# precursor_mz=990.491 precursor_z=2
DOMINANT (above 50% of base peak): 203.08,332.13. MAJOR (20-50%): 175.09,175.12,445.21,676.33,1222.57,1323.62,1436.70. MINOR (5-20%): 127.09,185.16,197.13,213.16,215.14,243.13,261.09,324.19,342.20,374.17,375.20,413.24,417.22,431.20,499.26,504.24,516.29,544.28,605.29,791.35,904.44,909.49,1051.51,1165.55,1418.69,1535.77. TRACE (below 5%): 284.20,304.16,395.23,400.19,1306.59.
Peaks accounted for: 175.12 (y1 +R); 304.16 (y2 +E); 375.20 (y3 +A); 504.24 (y4 +E); 605.29 (y5 +T); 676.33 (y6 +A); 791.35 (y7 +D); 904.44 (y8 +I); 1051.51 (y9 +F); 1165.55 (y10 +N); 1222.57 (y11 +G); 1323.62 (y12 +T); 1436.70 (y13 +L); 1535.77 (y14 +V); 203.08 (b2 +AM); 332.13 (b3 +E); 445.21 (b4 +I); 544.28 (b5 +V); 1306.59 (y12-NH3); 1418.69 (y13-H2O); 175.09 (a2); 417.22 (a4); 185.16 (int. IV-CO); 197.13 (int. LT-H2O); 213.16 (int. IV); 215.14 (int. LT); 243.13 (int. EI); 261.09 (int. ME); 324.19 (int. EIV-H2O); 342.20 (int. EIV); 374.17 (int. MEI)
Putative IDs:
1. AMEIVLTGNFIDATEAER (99%)
Modifications: none; Elemental formula: C85H138N22O30S; Calculated monoisotopic mass: 1978.9670 Da; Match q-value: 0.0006; Neutral mass: 1978.967 Da

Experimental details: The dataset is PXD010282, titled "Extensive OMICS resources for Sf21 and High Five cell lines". Species in the dataset: Spodoptera frugiperda and Trichoplusia ni. Conditions of this sample: strain: Sf21; material: cells; extract: tryptic peptides, high pH reversed-phase prefractionated; method: MaxQuant Andromeda peak list, HCD FTMS. The sample was digested using trypsin. Multiply charged fragments may be listed at their singly charged m/z, since the data were charge-deconvoluted.